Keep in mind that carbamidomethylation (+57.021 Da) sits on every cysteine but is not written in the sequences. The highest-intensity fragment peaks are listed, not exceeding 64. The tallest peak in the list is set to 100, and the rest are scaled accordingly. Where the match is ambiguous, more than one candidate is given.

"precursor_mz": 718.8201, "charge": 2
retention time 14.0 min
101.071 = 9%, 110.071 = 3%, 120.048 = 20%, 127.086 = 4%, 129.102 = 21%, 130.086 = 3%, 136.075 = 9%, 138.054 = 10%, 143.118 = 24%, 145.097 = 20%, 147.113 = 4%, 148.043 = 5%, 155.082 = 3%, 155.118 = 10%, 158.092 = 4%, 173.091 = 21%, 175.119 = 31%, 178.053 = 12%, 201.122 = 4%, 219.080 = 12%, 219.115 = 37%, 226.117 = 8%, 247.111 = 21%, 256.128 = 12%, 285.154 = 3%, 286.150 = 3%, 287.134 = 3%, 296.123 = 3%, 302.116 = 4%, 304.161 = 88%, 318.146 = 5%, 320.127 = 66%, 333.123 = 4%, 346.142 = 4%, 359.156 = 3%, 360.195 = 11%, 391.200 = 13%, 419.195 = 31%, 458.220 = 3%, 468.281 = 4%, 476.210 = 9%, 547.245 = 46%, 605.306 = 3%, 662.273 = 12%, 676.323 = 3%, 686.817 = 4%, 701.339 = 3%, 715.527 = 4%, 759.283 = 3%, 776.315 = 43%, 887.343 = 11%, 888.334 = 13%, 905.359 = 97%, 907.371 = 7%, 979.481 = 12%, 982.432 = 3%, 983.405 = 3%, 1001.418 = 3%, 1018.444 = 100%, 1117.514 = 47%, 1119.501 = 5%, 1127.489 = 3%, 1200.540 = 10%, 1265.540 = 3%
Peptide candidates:
1. TAM[+15.9949]VIENDAGDER: near certain
Chemical formula: C56H93N17O25S
Calculated mass: 1435.6249 Da
Error: +0.5 ppm
Cleavages seen: 11 of 12
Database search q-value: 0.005
Termini: one end was not made by the enzyme
Order not shown by the fragments: T1-A2
Peak identities: y1 175.119; y2 304.161; y4 476.210; y5 547.245; y6 662.273; y7 776.315; y8 905.359; y10 1117.514; b2 173.091; b3 320.127; b4 419.195; b10 1018.444; y1-NH3 158.092; y2-H2O 286.150; y2-NH3 287.134; y7-NH3 759.283; y8-H2O 887.343; y8-NH3 888.334; y11-CH4SO 1200.540; b2-H2O 155.082; b3-CH4SO 256.128; b3-H2O 302.116; b5-CH4SO 468.281; b10-NH3 1001.418; a2 145.097; a4 391.200; parent-CH4SO 2+ 686.817; int. AM[+15.9949] 219.080; int. M[+15.9949]V-CO 219.115; int. M[+15.9949]V 247.111; int. AM[+15.9949]V 318.146; int. M[+15.9949]VI 360.195

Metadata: Proteins were digested with trypsin. The data come from Q Exactive HF.